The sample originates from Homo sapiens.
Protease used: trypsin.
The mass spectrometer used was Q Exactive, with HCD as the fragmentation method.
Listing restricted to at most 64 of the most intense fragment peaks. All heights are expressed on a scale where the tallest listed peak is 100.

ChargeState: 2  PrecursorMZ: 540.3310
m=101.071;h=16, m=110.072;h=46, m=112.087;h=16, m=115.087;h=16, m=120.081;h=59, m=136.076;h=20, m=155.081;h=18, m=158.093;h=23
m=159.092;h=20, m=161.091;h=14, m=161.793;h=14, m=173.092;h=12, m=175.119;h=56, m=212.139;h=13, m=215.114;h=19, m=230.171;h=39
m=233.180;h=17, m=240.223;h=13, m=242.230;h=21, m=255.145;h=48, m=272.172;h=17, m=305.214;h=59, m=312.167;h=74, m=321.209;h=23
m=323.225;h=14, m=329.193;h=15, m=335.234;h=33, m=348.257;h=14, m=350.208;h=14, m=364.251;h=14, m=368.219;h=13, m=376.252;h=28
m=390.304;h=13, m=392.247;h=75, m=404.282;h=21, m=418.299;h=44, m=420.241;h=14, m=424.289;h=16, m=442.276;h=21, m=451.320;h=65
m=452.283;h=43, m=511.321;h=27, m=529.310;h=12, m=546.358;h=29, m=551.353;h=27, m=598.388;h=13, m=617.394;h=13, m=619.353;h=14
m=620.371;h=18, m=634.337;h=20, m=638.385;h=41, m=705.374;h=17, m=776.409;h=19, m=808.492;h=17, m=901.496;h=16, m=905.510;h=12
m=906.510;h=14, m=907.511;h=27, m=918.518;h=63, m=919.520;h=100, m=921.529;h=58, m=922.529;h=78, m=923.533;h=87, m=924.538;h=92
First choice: (tmtpro)-FVSIGPR [99%]
Modifications: a TMTpro tag on the N-terminus
Monoisotopic mass: 1078.6460 Da
Error: +1.4 ppm
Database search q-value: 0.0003
Taxon: Homo sapiens
Precursor neutral mass: 1078.647 Da
Stretches of unproven order: none
Peak annotations: 175.12 = y1, 272.17 = y2, 329.19 = y3, 442.28 = y4, 529.31 = y5, 452.28 = b1, 551.35 = b2, 638.39 = b3, 808.49 = b5, 158.09 = y1-NH3, 255.15 = y2-NH3, 312.17 = y3-NH3, 620.37 = b3-H2O, 424.29 = a1, 112.09 = immonium R-NH3, 120.08 = immonium F, 305.21 = intact tag